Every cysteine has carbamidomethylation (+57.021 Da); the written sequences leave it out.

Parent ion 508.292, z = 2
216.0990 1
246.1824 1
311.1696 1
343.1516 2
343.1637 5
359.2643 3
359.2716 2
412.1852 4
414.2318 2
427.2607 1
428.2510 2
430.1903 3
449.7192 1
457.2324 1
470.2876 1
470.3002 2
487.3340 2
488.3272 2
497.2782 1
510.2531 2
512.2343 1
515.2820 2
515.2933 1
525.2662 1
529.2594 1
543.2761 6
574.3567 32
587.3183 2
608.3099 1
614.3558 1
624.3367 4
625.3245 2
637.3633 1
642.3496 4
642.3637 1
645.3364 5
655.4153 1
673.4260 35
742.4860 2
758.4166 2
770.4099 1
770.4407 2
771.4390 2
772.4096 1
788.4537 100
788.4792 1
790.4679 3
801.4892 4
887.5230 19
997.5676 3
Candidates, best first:
- GAVN[Deamidated]VSQLVK, confident
Modifications: deamidation on N4
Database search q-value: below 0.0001
Observed mass: 1014.569 Da
Order taken from the database: G1-A2, V9-K10
Fragment matches: SQ internal 216.0990, y2 246.1824, b4 343.1637, y3 359.2643, VSQL internal 428.2510, y4-NH3 470.3002, b6-NH3 512.2343, b6 529.2594, y5 574.3567, y6-H2O 655.4153, y6 673.4260, b8 770.4099, y7-H2O 770.4407, y7 788.4537, y8 887.5230

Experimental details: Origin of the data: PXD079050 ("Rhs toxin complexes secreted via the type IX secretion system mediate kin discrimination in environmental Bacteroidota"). This one is from Chryseobacterium nematophagum. Sample details: material: culture supernatant (secreted proteins); genotype: wild type; time: overnight culture; extract: TCA precipitation. Digestion was done with trypsin. Mass spectrometer: timsTOF HT.